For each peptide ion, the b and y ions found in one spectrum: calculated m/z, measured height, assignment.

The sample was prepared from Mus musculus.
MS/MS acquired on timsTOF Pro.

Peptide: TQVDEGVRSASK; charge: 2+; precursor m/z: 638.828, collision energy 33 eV
329.182 [74] <b3>
444.209 [72] <b4>
548.315 [51] <y5>
573.251 [46] <b5>
630.273 [100] <b6>
647.383 [17] <y6>
704.405 [64] <y7>
729.341 [55] <b7>
833.448 [52] <y8>
885.442 [31] <b8>
948.474 [92] <y9>
972.474 [47] <b9>
1043.512 [38] <b10>
1047.543 [81] <y10>

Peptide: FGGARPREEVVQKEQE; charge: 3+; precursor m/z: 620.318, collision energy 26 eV
371.709 [23] <b7 2+>
405.162 [19] <y3>
436.230 [48] <b8 2+>
489.257 [17] <b5>
500.752 [40] <b9 2+>
533.257 [27] <y4>
550.286 [25] <b10 2+>
599.820 [29] <b11 2+>
663.849 [100] <b12 2+>
727.897 [37] <b13 2+>
760.384 [19] <y6>
792.418 [48] <b14 2+>
856.447 [33] <b15 2+>
988.495 [9] <y8>

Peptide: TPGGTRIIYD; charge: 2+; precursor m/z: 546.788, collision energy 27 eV
297.108 [65] <y2>
313.151 [55] <b4>
410.192 [8] <y3>
414.198 [47] <b5>
570.299 [34] <b6>
679.377 [55] <y5>
683.383 [49] <b7>
780.425 [41] <y6>
796.468 [47] <b8>
837.446 [34] <y7>
894.468 [100] <y8>
959.531 [29] <b9>
991.521 [70] <y9>

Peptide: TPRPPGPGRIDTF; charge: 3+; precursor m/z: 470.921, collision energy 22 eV
303.672 [30] <b6 2+>
355.209 [27] <b3>
403.214 [23] <y7 2+>
452.262 [17] <b4>
480.251 [18] <y9 2+>
528.777 [25] <y10 2+>
572.815 [74] <b11 2+>
606.336 [26] <b6>
606.828 [54] <y11 2+>
623.339 [67] <b12 2+>
651.346 [19] <y5>
655.354 [100] <y12 2+>
708.367 [34] <y6>
805.420 [24] <y7>
862.442 [38] <y8>
1056.547 [14] <y10>

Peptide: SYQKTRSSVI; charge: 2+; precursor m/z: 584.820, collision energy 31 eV
662.383 [48] <y6>
790.478 [100] <y7>
851.437 [39] <b7>
918.537 [99] <y8>
938.469 [73] <b8>
1037.537 [13] <b9>

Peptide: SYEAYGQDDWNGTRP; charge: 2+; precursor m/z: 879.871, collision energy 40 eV
373.219 [22] <y3>
380.145 [100] <b3>
430.241 [31] <y4>
451.182 [79] <b4>
544.284 [27] <y5>
614.246 [34] <b5>
671.267 [26] <b6>
730.363 [34] <y6>
799.326 [41] <b7>
845.390 [39] <y7>
914.353 [32] <b8>
960.417 [48] <y8>
1029.380 [24] <b9>
1088.476 [23] <y9>

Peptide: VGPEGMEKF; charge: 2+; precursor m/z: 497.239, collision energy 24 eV
383.193 [27] <b4>
423.224 [70] <y3>
440.214 [61] <b5>
554.264 [71] <y4>
611.286 [100] <y5>
700.297 [61] <b7>
740.328 [65] <y6>
828.392 [33] <b8>
837.381 [79] <y7>
894.403 [73] <y8>